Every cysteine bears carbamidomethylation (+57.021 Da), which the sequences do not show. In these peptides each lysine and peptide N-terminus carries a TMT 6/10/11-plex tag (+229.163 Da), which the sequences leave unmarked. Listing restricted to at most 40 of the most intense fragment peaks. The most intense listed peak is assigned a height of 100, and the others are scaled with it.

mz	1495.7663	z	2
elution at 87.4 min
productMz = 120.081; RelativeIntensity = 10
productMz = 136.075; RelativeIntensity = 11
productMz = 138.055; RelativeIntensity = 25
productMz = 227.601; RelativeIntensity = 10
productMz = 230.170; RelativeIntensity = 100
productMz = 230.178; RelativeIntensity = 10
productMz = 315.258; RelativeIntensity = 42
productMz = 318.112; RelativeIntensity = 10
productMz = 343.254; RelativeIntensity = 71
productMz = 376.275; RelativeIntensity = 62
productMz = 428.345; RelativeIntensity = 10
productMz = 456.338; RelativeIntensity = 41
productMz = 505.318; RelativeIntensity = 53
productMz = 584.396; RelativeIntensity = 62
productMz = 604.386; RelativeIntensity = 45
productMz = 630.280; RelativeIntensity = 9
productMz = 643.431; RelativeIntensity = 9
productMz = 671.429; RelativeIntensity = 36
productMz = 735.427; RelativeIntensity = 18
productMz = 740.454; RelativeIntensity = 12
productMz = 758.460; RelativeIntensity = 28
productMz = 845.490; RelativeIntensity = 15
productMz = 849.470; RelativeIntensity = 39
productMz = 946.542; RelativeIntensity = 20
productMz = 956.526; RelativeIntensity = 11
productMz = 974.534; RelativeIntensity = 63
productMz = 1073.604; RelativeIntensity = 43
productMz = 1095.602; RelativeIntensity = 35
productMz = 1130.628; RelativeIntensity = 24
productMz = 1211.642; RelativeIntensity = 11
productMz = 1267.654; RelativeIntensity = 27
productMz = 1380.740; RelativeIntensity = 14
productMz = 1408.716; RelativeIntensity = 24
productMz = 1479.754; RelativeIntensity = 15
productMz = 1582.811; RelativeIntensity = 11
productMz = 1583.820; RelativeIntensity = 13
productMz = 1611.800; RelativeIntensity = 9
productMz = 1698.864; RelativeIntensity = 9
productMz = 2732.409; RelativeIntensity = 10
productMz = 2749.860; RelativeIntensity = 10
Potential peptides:
1. ILQSSSEVGYDAMLGDFVNMVEK 0.99
Chemical formula: C126[13C]8H214N28[15N]2O42S2; Calculated mass: 2989.5182 Da; Precursor error: -0.1 ppm; Intensity explained: 91%; Cleavages seen: 19 of 22; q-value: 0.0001; From protein: 60 kDa heat shock protein, mitochondrial (Hspd1, P63038)
Peak labels: 120.081: immonium F, 136.075: immonium Y, 230.170: cleaved tag, 315.258: a1, 318.112: int. DAM, 343.254: b1, 376.275: y1, 428.345: a2, 456.338: b2, 505.318: y2, 584.396: b3, 604.386: y3, 643.431: a4, 671.429: b4, 735.427: y4, 740.454: b5-18, 758.460: b5, 845.490: b6, 849.470: y5, 946.542: a7, 956.526: b7-18, 974.534: b7, 1073.604: b8, 1095.602: y7, 1130.628: b9, 1267.654: y9, 1380.740: y10, 1408.716: b11, 1479.754: b12, 1582.811: y12, 1583.820: y12 13C

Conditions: Biological source: Mus musculus. Sample conditions: strain: C57BL/6N; sex: male and female mixed in TMT set. The digestion used trypsin. Instrument and fragmentation method: Orbitrap Exploris 240, HCD.